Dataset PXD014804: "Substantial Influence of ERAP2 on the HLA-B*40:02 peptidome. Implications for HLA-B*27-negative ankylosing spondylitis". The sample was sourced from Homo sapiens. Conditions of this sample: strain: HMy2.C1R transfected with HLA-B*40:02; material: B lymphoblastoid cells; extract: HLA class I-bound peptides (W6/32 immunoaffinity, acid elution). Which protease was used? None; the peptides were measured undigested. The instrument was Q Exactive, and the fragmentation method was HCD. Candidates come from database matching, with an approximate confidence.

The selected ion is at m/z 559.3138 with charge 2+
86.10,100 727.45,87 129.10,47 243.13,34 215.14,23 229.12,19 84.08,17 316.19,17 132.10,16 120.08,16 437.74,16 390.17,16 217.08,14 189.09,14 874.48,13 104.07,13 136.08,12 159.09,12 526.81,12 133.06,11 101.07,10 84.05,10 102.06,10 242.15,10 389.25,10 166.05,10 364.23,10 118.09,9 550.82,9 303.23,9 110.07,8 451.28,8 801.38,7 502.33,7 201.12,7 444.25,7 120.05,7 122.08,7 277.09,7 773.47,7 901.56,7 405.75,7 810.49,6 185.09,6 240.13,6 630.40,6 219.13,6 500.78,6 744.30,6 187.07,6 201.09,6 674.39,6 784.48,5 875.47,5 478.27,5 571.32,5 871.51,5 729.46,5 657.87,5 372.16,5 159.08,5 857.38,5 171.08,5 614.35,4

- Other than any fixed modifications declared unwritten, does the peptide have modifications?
  No.

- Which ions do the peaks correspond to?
  y(1) at 118.09, y(5) at 674.39, y(7) at 901.56, y(7) 2+ at 451.28, b(2) at 217.08, b(4) at 444.25, b(7) at 871.51, b(8) 2+ at 500.78, y(2)-H2O at 229.12, a(2) at 189.09, Imm-E-H2O at 84.05, Imm-K-NH3 at 84.08, Imm-L/I at 86.10, Imm-E at 102.06, Imm-W at 159.09

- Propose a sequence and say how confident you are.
  #1 SEKVKLWEV, probability 90%